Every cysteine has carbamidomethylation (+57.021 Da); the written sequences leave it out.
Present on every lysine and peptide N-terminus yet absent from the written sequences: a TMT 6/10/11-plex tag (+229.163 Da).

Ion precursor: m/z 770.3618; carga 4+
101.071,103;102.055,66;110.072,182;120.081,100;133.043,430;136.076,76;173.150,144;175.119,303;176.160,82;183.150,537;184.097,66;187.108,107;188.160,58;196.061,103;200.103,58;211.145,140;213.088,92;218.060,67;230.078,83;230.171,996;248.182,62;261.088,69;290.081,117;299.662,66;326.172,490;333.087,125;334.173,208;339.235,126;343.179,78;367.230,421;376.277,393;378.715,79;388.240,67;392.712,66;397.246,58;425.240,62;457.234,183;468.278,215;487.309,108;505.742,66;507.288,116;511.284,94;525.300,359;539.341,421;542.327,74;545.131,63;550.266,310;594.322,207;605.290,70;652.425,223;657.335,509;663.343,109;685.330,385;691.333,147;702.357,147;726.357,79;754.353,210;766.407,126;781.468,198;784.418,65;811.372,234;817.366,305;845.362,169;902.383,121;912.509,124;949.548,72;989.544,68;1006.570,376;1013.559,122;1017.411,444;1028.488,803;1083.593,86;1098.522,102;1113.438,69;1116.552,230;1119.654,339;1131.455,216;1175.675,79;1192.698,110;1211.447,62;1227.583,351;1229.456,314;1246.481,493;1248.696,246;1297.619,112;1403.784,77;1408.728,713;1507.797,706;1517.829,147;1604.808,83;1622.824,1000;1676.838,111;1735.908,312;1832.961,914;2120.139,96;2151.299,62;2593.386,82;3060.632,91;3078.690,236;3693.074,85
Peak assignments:
y1 +R 175.119
y6 949.548
y7 +G 1006.570
y8 +I 1119.654
y9 +E 1248.696
y10 +C 1408.728
y11 +V 1507.797
y12 +D 1622.824
y13 +I 1735.908
y14 +P 1832.961
y17+++ +DND 726.357
b1 +H 367.230
b2 +T 468.278
b3 +G 525.300
b4 +C 685.330
b5 +C 845.362
b6 +G 902.383
b7 +D 1017.411
b8 +N 1131.455
b9 +D 1246.481
y7-NH3 989.544
y12-H2O 1604.808
b3-H2O 507.288
b8-H2O 1113.438
b9-NH3 1229.456
a1 339.235
a4 657.335
a5 817.366
int. PI-CO 183.150
int. PI 211.145
int. DP 213.088
int. GC 218.060
int. DN 230.078
int. CE 290.081
int. DPI 326.172
int. CGD 333.087
int. PIDV 425.240
immonium E 102.055
immonium H 110.072
immonium C(cam) 133.043
cleaved tag 230.171
Best candidate: HTGCCGDNDPIDVCEIGSKVCAR [0.99]
Modifications: only the fixed ones; Precursor error: -0.4 ppm; Explained intensity: 61%; Taxon: Homo sapiens; Observed mass: 3077.418 Da; Order not shown by the fragments: S18-A22

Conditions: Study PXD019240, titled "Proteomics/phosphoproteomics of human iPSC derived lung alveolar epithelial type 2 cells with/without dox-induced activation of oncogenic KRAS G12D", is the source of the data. In terms of species, the sample is from Homo sapiens. Recorded for this sample: strain: iPSC line with NKX2-1 GFP and SFTPC tdTomato reporters; material: iPSC-derived alveolar epithelial type 2 cells; genotype: doxycycline-inducible KRAS G12D in AAVS1; extract: whole proteome; tmt mix: doxycycline vs vehicle. The digestion used trypsin. Source instrument: Q Exactive HF-X. The peak lists were processed by MaxQuant, which moves fragments of known charge to their 1+ m/z.